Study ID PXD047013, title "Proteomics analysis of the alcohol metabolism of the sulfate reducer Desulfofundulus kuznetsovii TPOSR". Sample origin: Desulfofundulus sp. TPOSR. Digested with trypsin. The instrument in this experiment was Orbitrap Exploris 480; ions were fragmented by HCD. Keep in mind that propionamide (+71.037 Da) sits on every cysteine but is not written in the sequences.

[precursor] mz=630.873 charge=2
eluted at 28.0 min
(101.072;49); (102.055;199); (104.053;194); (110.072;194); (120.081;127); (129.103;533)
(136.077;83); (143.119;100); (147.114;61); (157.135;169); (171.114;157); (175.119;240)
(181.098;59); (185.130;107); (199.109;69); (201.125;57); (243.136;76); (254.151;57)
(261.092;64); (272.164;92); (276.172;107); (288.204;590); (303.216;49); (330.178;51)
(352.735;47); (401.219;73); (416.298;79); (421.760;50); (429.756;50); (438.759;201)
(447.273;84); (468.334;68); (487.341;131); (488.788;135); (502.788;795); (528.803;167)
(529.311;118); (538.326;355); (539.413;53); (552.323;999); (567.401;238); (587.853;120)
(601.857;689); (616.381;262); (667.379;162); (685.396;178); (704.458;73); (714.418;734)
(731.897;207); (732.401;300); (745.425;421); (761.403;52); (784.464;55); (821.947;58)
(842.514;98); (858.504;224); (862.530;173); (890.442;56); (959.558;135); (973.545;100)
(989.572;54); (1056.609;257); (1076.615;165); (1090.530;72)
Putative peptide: AISFKPITDIR (0.99)
Modified residues: none; Cleavages seen: 7 of 10; From protein: Uncharacterized protein YPO0396 (SAMN02745219_02383, A0A1M6INZ1); Position in protein: 193-203; Measured neutral mass: 1259.731 Da; Residues the ladder does not order: A1-I2, P6-T8
Ions assigned: 120.081 imm F, 157.135 a(2), 175.119 y(1), 185.130 b(2), 254.151 b(3)-H2O, 272.164 b(3), 288.204 y(2), 401.219 b(4)-H2O, 421.760 y(7)^2, 429.756 b(8)^2, 529.311 b(5)-H2O, 714.418 y(6), 842.514 y(7), 858.504 b(8), 973.545 b(9), 989.572 y(8), 1076.615 y(9)
Apparently also in the isolation window: RVIVVHGDQVVMEPTLEEALKR (4+, m/z 630.35): 303.216 y(2), 416.298 y(3), 468.334 b(4), 487.341 y(4), 567.401 b(5), 616.381 y(5), 704.458 b(6), 745.425 y(6), 959.558 y(8), 1056.609 y(9)